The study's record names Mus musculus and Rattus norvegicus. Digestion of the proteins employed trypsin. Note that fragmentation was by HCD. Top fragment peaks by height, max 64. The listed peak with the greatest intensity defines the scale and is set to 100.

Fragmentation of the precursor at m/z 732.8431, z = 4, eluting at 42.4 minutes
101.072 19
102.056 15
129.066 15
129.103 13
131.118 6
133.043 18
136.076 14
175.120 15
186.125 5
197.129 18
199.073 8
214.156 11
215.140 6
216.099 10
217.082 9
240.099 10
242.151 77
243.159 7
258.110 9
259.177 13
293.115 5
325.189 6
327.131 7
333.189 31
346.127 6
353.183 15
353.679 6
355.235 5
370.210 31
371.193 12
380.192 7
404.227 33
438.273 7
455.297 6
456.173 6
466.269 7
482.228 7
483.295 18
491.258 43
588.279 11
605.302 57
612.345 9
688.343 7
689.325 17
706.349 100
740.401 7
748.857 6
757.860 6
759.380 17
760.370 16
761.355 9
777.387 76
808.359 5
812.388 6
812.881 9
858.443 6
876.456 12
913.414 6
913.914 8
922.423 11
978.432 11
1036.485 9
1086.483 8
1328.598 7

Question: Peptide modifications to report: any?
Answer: Yes. What should be reported: carbamidomethylation on C18.

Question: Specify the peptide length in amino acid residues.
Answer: 27 amino acid residues.

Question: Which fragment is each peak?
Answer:
175.120 y1
333.189 y3
404.227 y4
491.258 y5
605.302 y6
706.349 y7
353.679 y7 2+
777.387 y8
876.456 y9
1036.485 y10
1328.598 y12
922.423 y17 2+
129.066 b2
242.151 b3
370.210 b4
483.295 b5
740.401 b7
588.279 y6-NH3
688.343 y7-H2O
689.325 y7-NH3
759.380 y8-H2O
380.192 y8-H2O 2+
858.443 y9-H2O
812.388 y15-H2O 2+
812.881 y15-NH3 2+
913.414 y17-H2O 2+
978.432 y18-NH3 2+
353.183 b4-NH3
466.269 b5-NH3
101.072 a2
214.156 a3
455.297 a5
186.125 int(GK)
199.073 int(SE-H2O)
216.099 int(QS)
217.082 int(SE)
240.099 int(EQ-H2O)
258.110 int(EQ)
293.115 int(YE)
346.127 int(SEE)
355.235 int(LQI)
371.193 int(QIE)
102.056 immonium E
133.043 immonium C(cam)
136.076 immonium Y
913.914 y17-H2O 2+ M+1

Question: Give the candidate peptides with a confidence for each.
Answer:
1) GALQIEQSEESDQGKYEC[+57.0215]VATNSAGTR - very high

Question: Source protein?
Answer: Receptor-type tyrosine-protein phosphatase delta (Ptprd, Q64487, Mus musculus), residues 190 to 216 (other genes whose proteins hold it: 1).